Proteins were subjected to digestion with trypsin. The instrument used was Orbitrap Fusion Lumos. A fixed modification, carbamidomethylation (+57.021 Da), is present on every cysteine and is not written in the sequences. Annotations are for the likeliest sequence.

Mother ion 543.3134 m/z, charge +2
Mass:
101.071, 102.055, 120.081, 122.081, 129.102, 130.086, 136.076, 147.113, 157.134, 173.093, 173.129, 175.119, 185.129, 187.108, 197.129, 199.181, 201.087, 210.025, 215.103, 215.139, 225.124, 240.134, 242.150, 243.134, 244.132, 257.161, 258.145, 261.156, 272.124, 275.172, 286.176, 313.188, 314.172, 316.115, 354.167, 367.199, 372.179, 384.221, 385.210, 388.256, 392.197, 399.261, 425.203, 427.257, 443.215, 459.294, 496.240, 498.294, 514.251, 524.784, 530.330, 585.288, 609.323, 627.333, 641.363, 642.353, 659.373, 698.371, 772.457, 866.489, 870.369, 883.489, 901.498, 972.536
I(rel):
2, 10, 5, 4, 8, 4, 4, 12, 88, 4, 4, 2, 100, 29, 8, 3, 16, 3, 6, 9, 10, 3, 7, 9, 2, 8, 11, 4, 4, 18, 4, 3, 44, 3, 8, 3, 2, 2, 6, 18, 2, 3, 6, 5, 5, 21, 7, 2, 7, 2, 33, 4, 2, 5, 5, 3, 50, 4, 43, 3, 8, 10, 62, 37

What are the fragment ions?
b2 185.13
a2 157.13
y8 901.50
y6 659.37
b3 314.17
y7 772.46
y9 972.54
y5 530.33
y4 459.29
y3 388.26
y2 275.17
AE internal 201.09
y1 147.11
y2-NH3 258.15
Imm-E 102.06
EL-H2O internal 225.12
y8-H2O 883.49
EL internal 243.13
EL-CO internal 215.14
y1-H2O 129.10
y2-H2O 257.16
ELE-H2O internal 354.17
LQ internal 242.15
LEAA internal 385.21
AELE internal 443.22
b6 627.33
y6-H2O 641.36
b4 427.26
AE-CO internal 173.09
y1-NH3 130.09
b7 698.37
a3 286.18
EAA internal 272.12
ALQ internal 313.19
a4 399.26
Imm-Q 101.07
b6-H2O 609.32
ELE internal 372.18

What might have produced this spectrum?
LAELEAALQK
ID confidence: almost certain
Other contenders: none

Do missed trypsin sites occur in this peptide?
No site was missed.

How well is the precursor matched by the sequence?
m/z calculated: 543.3137. Resulting error: -0.5 ppm.